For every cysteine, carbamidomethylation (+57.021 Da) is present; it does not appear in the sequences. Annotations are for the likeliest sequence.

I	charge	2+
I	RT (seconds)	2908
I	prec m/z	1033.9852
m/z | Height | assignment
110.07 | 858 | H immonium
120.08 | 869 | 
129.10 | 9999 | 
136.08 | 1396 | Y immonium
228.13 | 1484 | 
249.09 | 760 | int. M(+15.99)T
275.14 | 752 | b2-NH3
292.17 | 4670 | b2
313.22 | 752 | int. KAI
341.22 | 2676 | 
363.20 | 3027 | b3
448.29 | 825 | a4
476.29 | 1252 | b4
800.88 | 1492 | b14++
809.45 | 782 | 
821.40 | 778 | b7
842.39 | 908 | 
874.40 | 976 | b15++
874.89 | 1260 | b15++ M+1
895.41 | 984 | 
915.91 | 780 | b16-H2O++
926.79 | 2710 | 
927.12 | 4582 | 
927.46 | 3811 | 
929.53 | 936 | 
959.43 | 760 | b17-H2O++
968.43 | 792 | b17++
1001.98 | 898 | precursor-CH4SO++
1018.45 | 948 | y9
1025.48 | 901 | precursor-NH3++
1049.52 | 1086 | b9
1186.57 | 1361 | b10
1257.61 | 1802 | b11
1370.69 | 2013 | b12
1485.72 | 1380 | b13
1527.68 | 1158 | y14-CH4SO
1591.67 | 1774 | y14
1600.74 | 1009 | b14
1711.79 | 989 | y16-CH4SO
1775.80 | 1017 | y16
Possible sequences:
* YKAISEELDHALN(+0.98)DM(+15.99)TSI, probability 0.99
Chemical formula: C88H139N21O34S; Theoretical neutral mass: 2065.9514 Da; Explained intensity: 56%; Neutral mass: 2065.956 Da

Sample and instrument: The sample was sourced from Homo sapiens. Sample details: material: right atrium biopsy; clinical group: mitral valve regurgitation; fraction: 9. Proteolytic enzyme: trypsin. Instrument and fragmentation method: Q Exactive, HCD.